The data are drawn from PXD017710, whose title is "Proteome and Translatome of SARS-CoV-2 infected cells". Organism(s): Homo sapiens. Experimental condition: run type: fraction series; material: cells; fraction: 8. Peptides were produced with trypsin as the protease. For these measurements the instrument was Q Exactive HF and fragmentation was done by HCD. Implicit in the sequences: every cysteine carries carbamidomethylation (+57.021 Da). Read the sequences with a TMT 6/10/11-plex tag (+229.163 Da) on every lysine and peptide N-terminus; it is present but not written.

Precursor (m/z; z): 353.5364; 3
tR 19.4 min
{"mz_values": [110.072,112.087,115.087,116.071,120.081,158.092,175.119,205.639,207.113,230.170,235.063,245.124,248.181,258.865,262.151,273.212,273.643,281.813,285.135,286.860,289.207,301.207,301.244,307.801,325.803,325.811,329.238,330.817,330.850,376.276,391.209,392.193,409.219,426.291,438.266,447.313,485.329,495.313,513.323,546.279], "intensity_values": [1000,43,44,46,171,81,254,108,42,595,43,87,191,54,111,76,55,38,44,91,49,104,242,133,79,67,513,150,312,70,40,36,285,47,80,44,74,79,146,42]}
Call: VPSHFSR - very strong, 99%
Modified residues: only the fixed ones
Chemical formula: C45[13C]4H76N13[15N]O12
Precursor mass error: +0.2 ppm
Cleavages seen: 6 of 6
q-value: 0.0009
Protein: Autophagy-related protein 9A (ATG9A, Q7Z3C6)
Species: Homo sapiens
Observed mass: 1057.587 Da
Stretches of unproven order: none
Peak assignments:
imm. H: 110.07
imm. R-NH3: 112.09
imm. F: 120.08
y1-NH3: 158.09
y1: 175.12
whole tag: 230.17
y2-NH3: 245.12
y2: 262.15
y4++: 273.64
internal-HF: 285.14
a1: 301.24
b1: 329.24
y3-H2O: 391.21
y3-NH3: 392.19
y3: 409.22
b2: 426.29
a3: 485.33
b3-H2O: 495.31
b3: 513.32
y4: 546.28